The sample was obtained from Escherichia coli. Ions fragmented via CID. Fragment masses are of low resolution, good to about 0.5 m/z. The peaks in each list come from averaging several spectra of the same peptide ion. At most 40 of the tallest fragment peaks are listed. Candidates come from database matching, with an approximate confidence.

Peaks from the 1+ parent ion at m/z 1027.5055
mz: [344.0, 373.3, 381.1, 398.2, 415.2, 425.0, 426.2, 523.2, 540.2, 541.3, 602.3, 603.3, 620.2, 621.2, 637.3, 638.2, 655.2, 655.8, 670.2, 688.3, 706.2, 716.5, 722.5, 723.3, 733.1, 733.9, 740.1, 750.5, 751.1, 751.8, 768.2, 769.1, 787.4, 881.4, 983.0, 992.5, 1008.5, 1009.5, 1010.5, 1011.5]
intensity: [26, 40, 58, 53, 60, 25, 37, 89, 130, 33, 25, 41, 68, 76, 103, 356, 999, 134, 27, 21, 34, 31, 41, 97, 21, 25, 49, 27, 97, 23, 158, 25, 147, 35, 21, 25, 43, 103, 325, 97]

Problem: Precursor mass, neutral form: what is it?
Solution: Neutral mass: 1026.498 Da; formula: (m/z − 1.00728) × 1.

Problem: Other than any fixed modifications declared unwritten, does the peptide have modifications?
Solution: Yes. Modification list: cyclisation to pyroglutamate on Q1.

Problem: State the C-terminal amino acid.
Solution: K = lysine.

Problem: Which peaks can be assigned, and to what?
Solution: 523.2 -> b5-NH3+, 540.2 -> b5+, 541.3 -> b5+ isotope, 602.3 -> y5+, 637.3 -> b6-H2O+, 638.2 -> b6-NH3+, 655.2 -> b6+, 768.2 -> b7+, 769.1 -> b7+ isotope, 787.4 -> y7+, 1009.5 -> parent-H2O+, 1010.5 -> parent-NH3+

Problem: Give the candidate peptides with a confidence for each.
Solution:
1) Q(-17.03)EANNDILK (very high, 99%)

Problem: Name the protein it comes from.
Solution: UPF0325 protein YaeH (yaeH, P62768), residues 23 to 31.